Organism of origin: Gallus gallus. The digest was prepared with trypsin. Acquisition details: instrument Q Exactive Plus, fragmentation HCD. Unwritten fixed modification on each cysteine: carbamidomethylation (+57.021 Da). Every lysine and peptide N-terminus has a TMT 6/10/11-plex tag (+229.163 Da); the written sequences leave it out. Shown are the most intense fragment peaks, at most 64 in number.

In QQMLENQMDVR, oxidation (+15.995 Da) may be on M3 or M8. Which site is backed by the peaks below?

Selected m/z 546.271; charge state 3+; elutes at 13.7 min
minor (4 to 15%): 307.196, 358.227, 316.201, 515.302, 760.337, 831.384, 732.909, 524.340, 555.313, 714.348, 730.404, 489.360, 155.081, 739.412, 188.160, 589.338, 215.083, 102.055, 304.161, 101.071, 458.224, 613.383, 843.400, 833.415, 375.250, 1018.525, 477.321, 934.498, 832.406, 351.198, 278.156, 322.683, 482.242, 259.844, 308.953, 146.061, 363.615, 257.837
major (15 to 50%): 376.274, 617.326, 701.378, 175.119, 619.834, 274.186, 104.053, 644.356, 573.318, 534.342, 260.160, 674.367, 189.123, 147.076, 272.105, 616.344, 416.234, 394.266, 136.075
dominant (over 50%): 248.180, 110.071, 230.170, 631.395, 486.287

b3 at 617.326 and b4 at 730.404 can be matched with the modification on M8, but not with it on M3. The modification resides on M8; written in full, QQMLENQM[+15.9949]DVR.

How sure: very strong
Explained peaks: 101.07: immonium Q, 102.06: immonium E, 104.05: immonium M, 175.12: y1, 230.17: whole tag, 274.19: y2, 358.23: b1, 486.29: b2, 589.34: a3, 617.33: b3, 714.35: y6-CH4SO, 730.40: b4, 760.34: y6-H2O